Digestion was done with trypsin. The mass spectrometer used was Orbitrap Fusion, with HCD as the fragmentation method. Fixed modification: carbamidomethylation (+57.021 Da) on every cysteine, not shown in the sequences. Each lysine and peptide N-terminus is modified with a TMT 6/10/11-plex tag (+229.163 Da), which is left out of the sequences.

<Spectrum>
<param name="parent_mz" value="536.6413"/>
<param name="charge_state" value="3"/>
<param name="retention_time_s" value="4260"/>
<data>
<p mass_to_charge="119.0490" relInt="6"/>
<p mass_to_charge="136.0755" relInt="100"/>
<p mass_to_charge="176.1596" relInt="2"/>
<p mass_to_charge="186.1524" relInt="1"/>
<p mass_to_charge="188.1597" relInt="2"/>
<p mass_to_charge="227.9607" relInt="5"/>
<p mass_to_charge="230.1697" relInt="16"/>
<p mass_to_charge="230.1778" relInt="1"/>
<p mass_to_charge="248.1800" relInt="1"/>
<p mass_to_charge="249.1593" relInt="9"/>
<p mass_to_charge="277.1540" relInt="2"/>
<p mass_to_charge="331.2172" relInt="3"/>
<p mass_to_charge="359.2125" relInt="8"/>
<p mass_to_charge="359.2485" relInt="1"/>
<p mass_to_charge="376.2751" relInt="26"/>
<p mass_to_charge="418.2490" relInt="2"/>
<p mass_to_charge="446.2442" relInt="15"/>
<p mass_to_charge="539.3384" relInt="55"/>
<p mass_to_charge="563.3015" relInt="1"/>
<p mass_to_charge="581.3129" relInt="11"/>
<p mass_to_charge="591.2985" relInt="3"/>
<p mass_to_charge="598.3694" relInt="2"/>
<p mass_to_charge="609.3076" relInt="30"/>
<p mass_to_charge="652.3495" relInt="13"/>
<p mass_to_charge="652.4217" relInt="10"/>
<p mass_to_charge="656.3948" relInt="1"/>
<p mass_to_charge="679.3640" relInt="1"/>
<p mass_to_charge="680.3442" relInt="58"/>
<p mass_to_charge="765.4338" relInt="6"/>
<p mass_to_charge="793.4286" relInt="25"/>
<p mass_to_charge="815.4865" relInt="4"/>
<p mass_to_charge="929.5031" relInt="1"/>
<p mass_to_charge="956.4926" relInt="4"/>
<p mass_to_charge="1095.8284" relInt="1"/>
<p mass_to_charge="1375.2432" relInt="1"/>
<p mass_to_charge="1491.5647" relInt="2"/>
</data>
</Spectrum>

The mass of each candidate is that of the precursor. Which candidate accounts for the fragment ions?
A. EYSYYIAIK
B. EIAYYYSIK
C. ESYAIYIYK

C. For the b and y ions, the match counts are 3 for A, 2 for B and 10 for C.

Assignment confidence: 99%
Fragment ions: y1 at 376.2751 | y2 at 539.3384 | y3 at 652.4217 | y4 at 815.4865 | b1 at 359.2125 | b2 at 446.2442 | b3 at 609.3076 | b4 at 680.3442 | b5 at 793.4286 | b6 at 956.4926 | y1-NH3 at 359.2485 | b3-H2O at 591.2985 | a1 at 331.2172 | a2 at 418.2490 | a3 at 581.3129 | a4 at 652.3495 | a5 at 765.4338 | IY-CO internal at 249.1593 | IY internal at 277.1540 | imm(Y) at 136.0755 | cleaved tag at 230.1697